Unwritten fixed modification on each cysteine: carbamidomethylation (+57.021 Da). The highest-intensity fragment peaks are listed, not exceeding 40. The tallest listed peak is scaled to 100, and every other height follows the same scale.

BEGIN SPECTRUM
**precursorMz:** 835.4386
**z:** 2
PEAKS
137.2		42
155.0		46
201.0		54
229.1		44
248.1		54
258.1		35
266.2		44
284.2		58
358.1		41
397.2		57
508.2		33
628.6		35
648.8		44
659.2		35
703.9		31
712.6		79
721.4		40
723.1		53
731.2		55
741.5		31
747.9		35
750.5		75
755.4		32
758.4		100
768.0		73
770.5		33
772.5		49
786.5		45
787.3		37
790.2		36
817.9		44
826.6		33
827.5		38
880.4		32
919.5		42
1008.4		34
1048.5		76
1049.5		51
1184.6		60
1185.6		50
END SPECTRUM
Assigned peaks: 155.0 = y1, 284.2 = y2, 397.2 = y3, 919.5 = y7, 1048.5 = y8, 1184.6 = y9, 721.4 = y11++, 229.1 = b2, 358.1 = b3, 880.4 = b7, 1008.4 = b8, 201.0 = a2, 826.6 = precursor-H2O++, 1049.5 = y8 M+1, 1185.6 = y9 M+1
Interpretation: VEEQK(+8.01)EEQK(+8.01)ELEK(+8.01), 99%
Mods: a heavy SILAC label on K5, a heavy SILAC label on K9 and a heavy SILAC label on K13
Formula: C51[13C]18H116N12[15N]6O28
Monoisotopic mass: 1668.8632 Da
Precursor mass error: -0.4 ppm
Bond coverage: 10 of 12
Protein's organism: Homo sapiens
Order not shown by the fragments: V1-E2, K9-E10

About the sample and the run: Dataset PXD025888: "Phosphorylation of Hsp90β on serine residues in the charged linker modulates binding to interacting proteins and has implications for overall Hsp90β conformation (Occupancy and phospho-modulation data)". Origin (species): Homo sapiens. Spectra from Orbitrap Fusion. Low-resolution MS/MS; allow 0.5 m/z on fragment masses.